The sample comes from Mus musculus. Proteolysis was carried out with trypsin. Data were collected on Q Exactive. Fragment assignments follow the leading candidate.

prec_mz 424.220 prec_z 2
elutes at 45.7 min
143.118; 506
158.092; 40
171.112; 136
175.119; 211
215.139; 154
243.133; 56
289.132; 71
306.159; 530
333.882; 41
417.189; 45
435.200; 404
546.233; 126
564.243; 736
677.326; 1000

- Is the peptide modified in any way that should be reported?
  No, none.

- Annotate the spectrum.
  [(677.326, "y5"), (564.243, "y4"), (306.159, "y2"), (143.118, "a2"), (435.200, "y3"), (175.119, "y1"), (215.139, "internal LE-28"), (171.112, "b2"), (546.233, "y4-18"), (289.132, "y2-17"), (243.133, "internal LE"), (417.189, "y3-18"), (158.092, "y1-17")]

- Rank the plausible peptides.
  GLLEEMR
Probability correct: 0.99

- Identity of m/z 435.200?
  The peak at m/z 435.200 comes from y3, that is, the last 3 residues (EMR), charge 1+.